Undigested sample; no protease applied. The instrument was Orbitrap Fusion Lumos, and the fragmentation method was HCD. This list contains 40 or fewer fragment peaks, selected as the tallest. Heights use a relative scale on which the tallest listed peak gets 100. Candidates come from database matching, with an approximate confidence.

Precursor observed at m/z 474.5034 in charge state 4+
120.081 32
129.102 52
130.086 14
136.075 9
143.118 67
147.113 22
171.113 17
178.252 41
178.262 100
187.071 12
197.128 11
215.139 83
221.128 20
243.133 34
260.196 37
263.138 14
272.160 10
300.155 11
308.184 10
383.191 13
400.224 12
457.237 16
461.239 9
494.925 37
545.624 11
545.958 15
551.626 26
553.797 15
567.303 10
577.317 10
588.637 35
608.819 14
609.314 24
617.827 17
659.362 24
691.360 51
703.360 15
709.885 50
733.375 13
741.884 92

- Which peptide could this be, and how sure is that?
    LEGLTFQM(+15.99)KKNAEELK: 99%

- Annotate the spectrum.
  immonium F 120.081, y1-H2O 129.102, y1-NH3 130.086, internal-GL-CO 143.118, y1 147.113, internal-GL 171.113, internal-EG 187.071, a2 215.139, b2 243.133, y2 260.196, a3 272.160, b3 300.155, y11+++ 461.239, y12+++ 494.925, y14+++ 551.626, y9++ 553.797, y10-H2O++ 608.819, y10-NH3++ 609.314, y10++ 617.827, y11-CH4SO++ 659.362, y11++ 691.360, y6 703.360, y12-CH4SO++ 709.885, y12-NH3++ 733.375, y12++ 741.884